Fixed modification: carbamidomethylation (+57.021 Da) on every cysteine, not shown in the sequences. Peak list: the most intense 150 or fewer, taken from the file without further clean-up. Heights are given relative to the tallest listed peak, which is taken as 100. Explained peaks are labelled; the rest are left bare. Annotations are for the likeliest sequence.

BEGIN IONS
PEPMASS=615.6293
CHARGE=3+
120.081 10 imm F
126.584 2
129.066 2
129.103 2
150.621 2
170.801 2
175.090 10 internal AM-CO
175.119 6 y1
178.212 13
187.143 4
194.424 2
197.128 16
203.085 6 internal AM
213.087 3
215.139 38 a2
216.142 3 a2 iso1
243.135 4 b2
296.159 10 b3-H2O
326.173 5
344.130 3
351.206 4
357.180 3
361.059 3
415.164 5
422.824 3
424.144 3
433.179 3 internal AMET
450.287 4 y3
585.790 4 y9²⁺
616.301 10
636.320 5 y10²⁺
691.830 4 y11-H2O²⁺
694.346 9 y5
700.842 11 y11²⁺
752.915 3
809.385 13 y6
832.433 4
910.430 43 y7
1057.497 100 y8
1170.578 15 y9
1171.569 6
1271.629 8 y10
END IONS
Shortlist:
- EIAMETIFTDEDFKR (0.99)
Modified residues: none
Error: -0.1 ppm
Share of listed intensity explained: 75%
Neutral mass: 1843.866 Da
Order taken from the database: E1-I2, A3-M4, E11-D12, F13-K14

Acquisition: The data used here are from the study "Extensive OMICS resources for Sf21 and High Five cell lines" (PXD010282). Species listed for the study: Spodoptera frugiperda and Trichoplusia ni. Experimental condition: strain: High Five; material: cells; extract: tryptic peptides, high pH reversed-phase prefractionated; method: MaxQuant Andromeda peak list, HCD FTMS. Protein digestion was performed with trypsin. Peaks come from MaxQuant's processed lists, in which most multiply charged fragments are given as 1+.